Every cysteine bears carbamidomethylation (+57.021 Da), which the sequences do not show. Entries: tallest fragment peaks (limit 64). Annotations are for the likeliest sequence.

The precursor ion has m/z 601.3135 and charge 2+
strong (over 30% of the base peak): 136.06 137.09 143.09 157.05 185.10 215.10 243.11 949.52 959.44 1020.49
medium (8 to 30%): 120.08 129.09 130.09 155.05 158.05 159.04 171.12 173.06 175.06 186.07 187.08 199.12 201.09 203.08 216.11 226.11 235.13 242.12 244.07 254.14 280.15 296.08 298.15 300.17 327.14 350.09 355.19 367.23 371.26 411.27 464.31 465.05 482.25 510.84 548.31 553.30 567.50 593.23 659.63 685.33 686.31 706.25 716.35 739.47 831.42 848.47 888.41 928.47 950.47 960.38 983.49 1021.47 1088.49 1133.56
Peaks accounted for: y1 = 155.05; y2 = 254.14; y3 = 367.23; y4 = 482.25; y5 = 553.30; y6 = 716.35; y7 = 831.42; y8 = 888.41; y9 = 959.44; y10 = 1088.49; b2 = 243.11; b4 = 371.26; y4-H2O = 464.31; b3-H2O = 296.08; a2 = 215.10; imm Y = 136.06; y9 M+1 = 960.38
Match: LEAGDYADLVK[+8.0142]
Certainty: 99%
PTMs: a heavy SILAC label on K11
Matched intensity: 31%
Organism: Homo sapiens
Precursor neutral mass: 1200.612 Da

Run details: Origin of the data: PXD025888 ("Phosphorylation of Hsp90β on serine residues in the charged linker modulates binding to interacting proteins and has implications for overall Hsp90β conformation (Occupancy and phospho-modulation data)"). The sample was obtained from Homo sapiens. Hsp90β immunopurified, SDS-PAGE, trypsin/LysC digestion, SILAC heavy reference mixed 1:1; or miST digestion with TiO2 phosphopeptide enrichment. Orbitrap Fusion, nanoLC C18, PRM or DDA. Note that the instrument was Orbitrap Fusion. Expect fragment mass errors of up to 0.5 m/z.